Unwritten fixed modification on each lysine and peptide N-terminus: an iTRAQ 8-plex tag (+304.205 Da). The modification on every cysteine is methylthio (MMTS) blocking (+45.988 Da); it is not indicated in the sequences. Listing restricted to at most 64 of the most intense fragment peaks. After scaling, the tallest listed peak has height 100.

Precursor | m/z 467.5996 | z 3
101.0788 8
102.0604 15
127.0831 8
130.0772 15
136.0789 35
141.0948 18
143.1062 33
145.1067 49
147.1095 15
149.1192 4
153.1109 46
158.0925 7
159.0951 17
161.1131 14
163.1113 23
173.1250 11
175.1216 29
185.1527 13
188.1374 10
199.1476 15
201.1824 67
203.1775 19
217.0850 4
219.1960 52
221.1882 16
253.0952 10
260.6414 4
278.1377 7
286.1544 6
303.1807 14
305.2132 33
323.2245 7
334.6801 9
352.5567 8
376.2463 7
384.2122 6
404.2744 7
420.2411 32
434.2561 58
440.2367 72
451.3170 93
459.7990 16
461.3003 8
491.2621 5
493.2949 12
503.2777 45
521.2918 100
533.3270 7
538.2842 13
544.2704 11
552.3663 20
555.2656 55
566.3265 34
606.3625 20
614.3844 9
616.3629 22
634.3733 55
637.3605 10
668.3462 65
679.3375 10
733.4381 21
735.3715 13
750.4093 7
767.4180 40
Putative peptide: ESIVIDHQR (99%)
Modifications: only the fixed ones
Calculated monoisotopic mass: 1399.7726 Da
Bond coverage: 8 of 8
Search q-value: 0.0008
Interpreted peaks:
101.0788 8 ?
102.0604 15 ?
127.0831 8 ?
130.0772 15 ?
136.0789 35 ?
141.0948 18 ?
143.1062 33 ?
145.1067 49 ?
147.1095 15 ?
149.1192 4 ?
153.1109 46 ?
158.0925 7 y_1-NH3
159.0951 17 ?
161.1131 14 ?
163.1113 23 ?
173.1250 11 ?
175.1216 29 y_1
185.1527 13 ?
188.1374 10 ?
199.1476 15 ?
201.1824 67 ?
203.1775 19 ?
217.0850 4 ?
219.1960 52 ?
221.1882 16 ?
253.0952 10 internal DH
260.6414 4 ?
278.1377 7 y_4(2+)
286.1544 6 y_2-NH3
303.1807 14 y_2
305.2132 33 whole tag
323.2245 7 ?
334.6801 9 y_5(2+)
352.5567 8 ?
376.2463 7 ?
384.2122 6 y_6(2+)
404.2744 7 ?
420.2411 32 ?
434.2561 58 b_1
440.2367 72 y_3
451.3170 93 ?
459.7990 16 ?
461.3003 8 ?
491.2621 5 ?
493.2949 12 a_2
503.2777 45 b_2-H2O
521.2918 100 b_2
533.3270 7 ?
538.2842 13 ?
544.2704 11 ?
552.3663 20 ?
555.2656 55 y_4
566.3265 34 ?
606.3625 20 ?
614.3844 9 ?
616.3629 22 b_3-H2O
634.3733 55 b_3
637.3605 10 ?
668.3462 65 y_5
679.3375 10 ?
733.4381 21 b_4
735.3715 13 ?
750.4093 7 ?
767.4180 40 y_6

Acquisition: Species in the dataset: Lupinus albus and Lupinus mutabilis. The sample: material: embryonic axes; time: 96 h in vitro culture; medium: Heller medium. The protease here was trypsin. Instrument of acquisition: Q Exactive.